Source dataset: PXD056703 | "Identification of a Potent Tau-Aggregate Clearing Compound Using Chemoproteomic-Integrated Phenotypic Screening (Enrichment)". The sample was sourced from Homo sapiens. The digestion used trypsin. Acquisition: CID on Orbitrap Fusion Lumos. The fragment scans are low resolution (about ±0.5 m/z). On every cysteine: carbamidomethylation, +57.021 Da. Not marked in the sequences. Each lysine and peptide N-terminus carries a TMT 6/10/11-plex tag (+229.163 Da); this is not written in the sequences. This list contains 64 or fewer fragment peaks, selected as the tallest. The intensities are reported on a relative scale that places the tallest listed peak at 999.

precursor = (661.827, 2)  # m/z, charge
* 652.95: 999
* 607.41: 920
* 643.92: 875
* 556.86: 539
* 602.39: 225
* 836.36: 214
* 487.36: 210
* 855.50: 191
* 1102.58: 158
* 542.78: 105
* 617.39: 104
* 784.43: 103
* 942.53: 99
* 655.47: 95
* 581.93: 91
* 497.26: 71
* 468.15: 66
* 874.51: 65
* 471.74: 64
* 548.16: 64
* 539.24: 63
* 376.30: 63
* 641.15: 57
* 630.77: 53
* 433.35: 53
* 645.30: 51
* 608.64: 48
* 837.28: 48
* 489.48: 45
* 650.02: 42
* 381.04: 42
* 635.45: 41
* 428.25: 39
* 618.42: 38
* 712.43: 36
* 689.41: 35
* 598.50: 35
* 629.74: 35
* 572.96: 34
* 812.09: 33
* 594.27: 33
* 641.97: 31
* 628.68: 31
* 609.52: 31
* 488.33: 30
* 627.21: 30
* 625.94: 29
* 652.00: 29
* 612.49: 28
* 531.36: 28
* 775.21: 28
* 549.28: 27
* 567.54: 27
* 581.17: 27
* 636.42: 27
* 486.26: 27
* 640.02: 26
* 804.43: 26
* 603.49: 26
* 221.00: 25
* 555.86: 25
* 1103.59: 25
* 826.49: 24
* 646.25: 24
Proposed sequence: GSLPAEASCTT, confident, 99%
PTMs: only the fixed ones | Molecular formula: C51[13C]4H92N13[15N]O21S | Matched intensity: 34% | Bonds covered: 6 of 10 | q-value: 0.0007 | From protein: Isoform 2 of Synaptopodin (SYNPO, Q8N3V7-2) | Protein positions: 893-903 | Taxon: Homo sapiens | Measured neutral mass: 1321.639 Da | Stretches of unproven order: G1-L3, P4-A5
Marked peaks: 468.15 (y4), 487.36 (b3), 488.33 (b3 iso1), 539.24 (y5), 652.95 (precursor-H2O++), 655.47 (b5), 784.43 (b6), 836.36 (y8), 837.28 (y8 iso1), 855.50 (b7), 942.53 (b8), 1102.58 (b9), 1103.59 (b9 iso1)